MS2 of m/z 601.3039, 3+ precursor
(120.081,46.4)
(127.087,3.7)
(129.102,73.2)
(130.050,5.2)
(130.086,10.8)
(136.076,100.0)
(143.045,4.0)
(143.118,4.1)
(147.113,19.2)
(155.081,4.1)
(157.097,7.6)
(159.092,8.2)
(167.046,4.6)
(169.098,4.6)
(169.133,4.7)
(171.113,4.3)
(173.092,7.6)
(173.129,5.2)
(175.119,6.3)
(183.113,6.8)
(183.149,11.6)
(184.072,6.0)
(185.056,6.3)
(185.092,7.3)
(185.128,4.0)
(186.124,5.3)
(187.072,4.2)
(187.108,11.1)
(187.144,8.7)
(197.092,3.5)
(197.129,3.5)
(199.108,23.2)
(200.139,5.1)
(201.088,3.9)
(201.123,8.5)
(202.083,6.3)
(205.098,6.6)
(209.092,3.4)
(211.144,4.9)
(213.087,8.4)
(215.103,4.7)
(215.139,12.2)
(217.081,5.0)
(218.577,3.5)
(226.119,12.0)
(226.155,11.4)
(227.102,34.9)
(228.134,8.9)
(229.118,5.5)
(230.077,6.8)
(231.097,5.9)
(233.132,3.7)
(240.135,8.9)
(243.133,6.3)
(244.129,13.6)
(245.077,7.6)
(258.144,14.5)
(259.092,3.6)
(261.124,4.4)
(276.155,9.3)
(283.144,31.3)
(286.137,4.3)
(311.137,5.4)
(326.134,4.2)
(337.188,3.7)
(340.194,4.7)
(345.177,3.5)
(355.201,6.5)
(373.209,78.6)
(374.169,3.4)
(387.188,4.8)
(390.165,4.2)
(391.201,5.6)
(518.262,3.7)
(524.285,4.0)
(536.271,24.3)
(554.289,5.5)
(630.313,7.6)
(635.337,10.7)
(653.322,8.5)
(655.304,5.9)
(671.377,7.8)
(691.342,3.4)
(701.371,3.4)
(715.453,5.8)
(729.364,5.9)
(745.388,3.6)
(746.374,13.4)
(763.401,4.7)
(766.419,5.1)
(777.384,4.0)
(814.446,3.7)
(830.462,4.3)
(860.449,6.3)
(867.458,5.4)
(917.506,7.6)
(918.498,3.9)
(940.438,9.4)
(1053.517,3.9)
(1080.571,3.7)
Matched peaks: 147.11 y1 | 276.16 y2 | 373.21 y3 | 187.11 y3^2 | 536.27 y4 | 635.34 y5 | 763.40 y6 | 746.37 y13^2 | 311.14 b2 | 655.30 b5 | 940.44 b8 | 129.10 y1-18 | 130.09 y1-17 | 258.14 y2-18 | 355.20 y3-18 | 518.26 y4-18 | 745.39 y6-18 | 283.14 a2 | 143.12 LG-28 internal | 171.11 LG internal | 187.14 TL-28 internal | 197.13 TL-18 internal | 199.11 PE-28 internal | 200.14 VQ-28 internal | 209.09 PE-18 internal | 215.10 DV internal | 215.14 TL internal | 227.10 PE internal | 228.13 VQ internal | 244.13 DK internal | 261.12 YP internal | 286.14 LGD internal | 345.18 DKT internal | 387.19 TLGD internal | 390.17 YPE internal | 120.08 Imm-F | 136.08 Imm-Y
Possible peptides:
  YFDKTLGDVQVYPEK	99%
PTMs: none
Formula: C84H124N18O26
Theoretical neutral mass: 1800.8934 Da
Precursor mass error: -2.0 ppm
Share of listed intensity explained: 64%
Backbone bonds with an ion: 9 of 14
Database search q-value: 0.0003
Protein match: Elongation factor 2 (AA0117_g10212, A0A177DKK1)
Measured neutral mass: 1800.890 Da
Order not shown by the fragments: Y1-F2, D3-T5, L6-D8

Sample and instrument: The study profiles surface-exposed and secreted proteins of allergenic fungal conidia by trypsin shaving, comparing the Aspergillus fumigatus surface proteome across growth temperatures and germination stages, and extends the comparison to Alternaria alternata, Penicillium rubens and Cladosporium herbarum. Sample conditions: organism: Alternaria alternata; material: resting conidia. The proteins had been digested by trypsin. Tandem mass spectra were obtained on Q Exactive.